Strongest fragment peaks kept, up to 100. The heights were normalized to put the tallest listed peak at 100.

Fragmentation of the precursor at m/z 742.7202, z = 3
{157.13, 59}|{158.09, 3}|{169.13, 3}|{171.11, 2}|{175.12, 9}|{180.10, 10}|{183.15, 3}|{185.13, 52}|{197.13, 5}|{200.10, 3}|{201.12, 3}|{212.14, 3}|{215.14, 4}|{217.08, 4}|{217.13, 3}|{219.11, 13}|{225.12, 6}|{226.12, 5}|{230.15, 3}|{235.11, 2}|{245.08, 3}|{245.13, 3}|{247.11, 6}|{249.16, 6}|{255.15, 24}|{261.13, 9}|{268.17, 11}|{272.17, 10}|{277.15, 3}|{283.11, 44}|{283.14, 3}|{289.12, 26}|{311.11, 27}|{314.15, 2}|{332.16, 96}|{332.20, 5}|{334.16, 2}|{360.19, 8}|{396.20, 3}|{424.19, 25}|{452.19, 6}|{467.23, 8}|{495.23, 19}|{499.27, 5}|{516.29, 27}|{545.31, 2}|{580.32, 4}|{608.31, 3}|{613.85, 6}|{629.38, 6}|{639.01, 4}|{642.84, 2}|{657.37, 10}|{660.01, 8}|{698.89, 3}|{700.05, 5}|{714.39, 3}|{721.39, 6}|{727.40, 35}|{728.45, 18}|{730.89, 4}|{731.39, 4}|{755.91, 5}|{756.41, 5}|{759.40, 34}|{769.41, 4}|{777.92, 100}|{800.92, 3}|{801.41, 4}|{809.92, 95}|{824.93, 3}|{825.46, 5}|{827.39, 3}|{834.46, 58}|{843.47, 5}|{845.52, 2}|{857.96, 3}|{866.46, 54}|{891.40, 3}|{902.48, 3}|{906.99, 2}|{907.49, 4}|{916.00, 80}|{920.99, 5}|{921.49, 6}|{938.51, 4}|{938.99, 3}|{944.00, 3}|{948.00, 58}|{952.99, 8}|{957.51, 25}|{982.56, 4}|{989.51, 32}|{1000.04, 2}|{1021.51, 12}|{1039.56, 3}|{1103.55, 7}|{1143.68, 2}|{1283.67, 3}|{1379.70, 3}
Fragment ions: y1 at 175.12; y2 at 272.17; y4 at 516.29; y5 at 629.38; y6 at 728.45; y7 at 843.47; y10(2+) at 613.85; y11(2+) at 657.37; y12(2+) at 730.89; y13(2+) at 759.40; y14(2+) at 809.92; y15(2+) at 866.46; y16(2+) at 948.00; y17(2+) at 1021.51; b2 at 185.13; b3 at 332.16; b4 at 495.23; b5 at 608.31; y1-NH3 at 158.09; y2-NH3 at 255.15; y4-NH3 at 499.27; y7-H2O at 825.46; y8-NH3 at 982.56; y12-CH4SO(2+) at 698.89; y13-CH4SO(2+) at 727.40; y14-CH4SO(2+) at 777.92; y14-H2O(2+) at 800.92; y14-NH3(2+) at 801.41; y15-CH4SO(2+) at 834.46; y15-NH3(2+) at 857.96; y16-CH4SO(2+) at 916.00; y16-H2O(2+) at 938.99; y17-CH4SO(2+) at 989.51; b3-CH4SO at 268.17; b3-H2O at 314.15; a2 at 157.13; a4 at 467.23; a5 at 580.32; parent-CH4SO(3+) at 721.39; internal IT-H2O at 197.13; internal IT at 215.14; internal PF-CO at 217.13; internal PF at 245.13; internal YI-CO at 249.16; internal IM[+15.9949] at 261.13; internal YI at 277.15; internal M[+15.9949]Y-CO at 283.11; internal M[+15.9949]Y at 311.11; internal IM[+15.9949]Y at 424.19; y12(2+) iso1 at 731.39
Peptide matches:
  AIM[+15.9949]YITGM[+15.9949]SNIRDVIPFPR (confidence 99%)
Modifications: oxidation on M3 and oxidation on M8; Error: +2.3 ppm; Intensity explained: 81%; Cleavages seen: 14 of 18; Source protein: Asparagine--tRNA ligase (asnS, A3DBI2); Measured neutral mass: 2225.139 Da; Residues whose order the peaks leave open: A1-I2, N10-R12, P16-F17

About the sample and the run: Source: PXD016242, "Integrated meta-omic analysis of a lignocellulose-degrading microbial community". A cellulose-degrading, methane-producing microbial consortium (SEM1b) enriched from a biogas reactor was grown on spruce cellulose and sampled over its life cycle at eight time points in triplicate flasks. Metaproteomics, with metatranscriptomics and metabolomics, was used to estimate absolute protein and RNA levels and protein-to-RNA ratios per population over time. Recorded for this sample: organism: SEM1b microbial consortium (Ruminiclostridium thermocellum, Coprothermobacter proteolyticus, Methanothermobacter thermautotrophicus and others); material: cells from culture; medium: spruce cellulose medium; time: 23 h. Protease: trypsin. Acquisition details: instrument Q Exactive, fragmentation HCD.